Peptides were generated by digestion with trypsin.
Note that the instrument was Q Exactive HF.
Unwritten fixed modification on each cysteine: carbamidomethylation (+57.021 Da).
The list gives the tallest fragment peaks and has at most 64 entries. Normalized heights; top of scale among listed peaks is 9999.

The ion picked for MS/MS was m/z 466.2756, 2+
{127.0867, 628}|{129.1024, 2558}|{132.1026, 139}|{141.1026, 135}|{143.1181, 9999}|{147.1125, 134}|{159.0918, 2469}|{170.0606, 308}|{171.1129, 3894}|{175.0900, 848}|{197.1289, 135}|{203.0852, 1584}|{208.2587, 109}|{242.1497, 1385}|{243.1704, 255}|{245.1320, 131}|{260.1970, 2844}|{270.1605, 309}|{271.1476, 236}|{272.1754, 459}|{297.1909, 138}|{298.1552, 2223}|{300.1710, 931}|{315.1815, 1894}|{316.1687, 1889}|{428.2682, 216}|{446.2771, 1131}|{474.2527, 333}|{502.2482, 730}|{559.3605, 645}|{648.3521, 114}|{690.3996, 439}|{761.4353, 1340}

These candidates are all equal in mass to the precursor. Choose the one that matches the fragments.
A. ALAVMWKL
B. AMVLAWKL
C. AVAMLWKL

C = AVAMLWKL. Looking at matched b and y ions, we get 3 for A, 4 for B and 8 for C.

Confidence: firm
Peak assignments:
- y1, 132.1026
- a2, 143.1181
- imm W, 159.0918
- b2, 171.1129
- internal AM-CO, 175.0900
- internal AM, 203.0852
- b3, 242.1497
- y2-NH3, 243.1704
- internal ML, 245.1320
- y2, 260.1970
- internal LW-CO, 272.1754
- internal LW, 300.1710
- internal WK, 315.1815
- internal AML, 316.1687
- y3-H2O, 428.2682
- y3, 446.2771
- internal AMLW, 502.2482
- y4, 559.3605
- y5, 690.3996
- y6, 761.4353